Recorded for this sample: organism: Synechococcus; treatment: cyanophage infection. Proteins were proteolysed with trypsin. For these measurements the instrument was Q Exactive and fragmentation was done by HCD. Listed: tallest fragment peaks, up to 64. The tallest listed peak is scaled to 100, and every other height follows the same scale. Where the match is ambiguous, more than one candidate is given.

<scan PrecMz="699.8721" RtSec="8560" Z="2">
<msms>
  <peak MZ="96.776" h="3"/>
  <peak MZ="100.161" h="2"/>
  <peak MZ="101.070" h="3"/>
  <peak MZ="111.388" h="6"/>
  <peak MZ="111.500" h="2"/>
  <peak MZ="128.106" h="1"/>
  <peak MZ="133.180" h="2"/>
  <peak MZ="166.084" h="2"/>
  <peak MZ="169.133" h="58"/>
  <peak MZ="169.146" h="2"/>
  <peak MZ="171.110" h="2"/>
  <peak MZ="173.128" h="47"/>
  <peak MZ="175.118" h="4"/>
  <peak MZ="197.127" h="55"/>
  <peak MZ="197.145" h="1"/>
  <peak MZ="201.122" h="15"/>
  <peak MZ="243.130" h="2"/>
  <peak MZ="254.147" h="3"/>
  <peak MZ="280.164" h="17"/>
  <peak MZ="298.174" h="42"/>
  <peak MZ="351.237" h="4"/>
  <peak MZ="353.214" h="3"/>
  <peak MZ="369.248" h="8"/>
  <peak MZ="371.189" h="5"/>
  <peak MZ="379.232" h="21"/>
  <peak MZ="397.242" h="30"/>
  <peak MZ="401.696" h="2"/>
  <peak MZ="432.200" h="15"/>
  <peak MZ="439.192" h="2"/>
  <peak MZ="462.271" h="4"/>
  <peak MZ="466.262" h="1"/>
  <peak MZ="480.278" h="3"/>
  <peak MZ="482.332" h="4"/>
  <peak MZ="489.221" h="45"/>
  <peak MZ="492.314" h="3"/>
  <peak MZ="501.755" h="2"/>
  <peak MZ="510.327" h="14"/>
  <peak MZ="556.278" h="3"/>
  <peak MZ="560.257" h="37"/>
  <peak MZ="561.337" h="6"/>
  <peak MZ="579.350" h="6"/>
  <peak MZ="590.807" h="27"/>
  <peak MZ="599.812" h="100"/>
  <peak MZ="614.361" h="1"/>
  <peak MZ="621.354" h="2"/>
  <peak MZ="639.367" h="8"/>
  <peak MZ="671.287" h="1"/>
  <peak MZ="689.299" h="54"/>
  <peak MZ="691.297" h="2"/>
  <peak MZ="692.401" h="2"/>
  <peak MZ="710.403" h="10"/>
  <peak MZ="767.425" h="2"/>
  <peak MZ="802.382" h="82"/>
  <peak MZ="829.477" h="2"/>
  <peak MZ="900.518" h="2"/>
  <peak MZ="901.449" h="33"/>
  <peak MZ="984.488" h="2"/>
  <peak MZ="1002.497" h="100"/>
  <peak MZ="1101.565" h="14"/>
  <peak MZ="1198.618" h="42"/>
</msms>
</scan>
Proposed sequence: SIPVTVLEAGPC(cam)R (prob. 60%) or SIPVTLVEAGPC(cam)R (prob. 15%)
Neutral mass: 1397.730 Da
Fragment assignments, taking the likeliest candidate: {"y1": 175.118, "y3": 432.200, "y4": 489.221, "y5": 560.257, "y6": 689.299, "y7": 802.382, "y7++": 401.696, "y8": 901.449, "y9": 1002.497, "y9++": 501.755, "y10": 1101.565, "y11": 1198.618, "y11++": 599.812, "b2": 201.122, "b3": 298.174, "b4": 397.242, "y6-H2O": 671.287, "y9-H2O": 984.488, "y11-H2O++": 590.807, "b3-H2O": 280.164, "b4-H2O": 379.232, "b5-H2O": 480.278, "b6-H2O": 579.350, "a2": 173.128, "a4": 369.248, "int(PV-CO)": 169.133, "int(PV)": 197.127, "int(LE)": 243.130, "int(LEAG)": 371.189, "int(PVTVL)": 510.327, "int(PVTVLE)": 639.367}